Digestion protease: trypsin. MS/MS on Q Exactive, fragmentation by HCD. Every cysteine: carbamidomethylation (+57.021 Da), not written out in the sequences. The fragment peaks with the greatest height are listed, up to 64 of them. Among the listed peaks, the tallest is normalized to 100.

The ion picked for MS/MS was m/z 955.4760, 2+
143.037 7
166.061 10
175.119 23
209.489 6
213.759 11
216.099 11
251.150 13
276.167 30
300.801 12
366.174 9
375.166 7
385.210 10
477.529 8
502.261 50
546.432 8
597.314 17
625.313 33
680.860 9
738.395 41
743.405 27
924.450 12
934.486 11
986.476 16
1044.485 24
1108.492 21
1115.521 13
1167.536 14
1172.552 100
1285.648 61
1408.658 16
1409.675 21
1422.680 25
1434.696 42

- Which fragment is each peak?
  175.119  y1
276.167  y2
502.261  y4
743.405  y6
986.476  y8
1115.521  y9
1172.552  y10
1285.648  y11
1422.680  y12
375.166  b3
625.313  b5
738.395  b6
924.450  b8
1167.536  b10
597.314  a5
251.150  internal LH
366.174  internal DLH

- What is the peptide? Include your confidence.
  {"MKDLHLGEQDLQPETR": 0.99}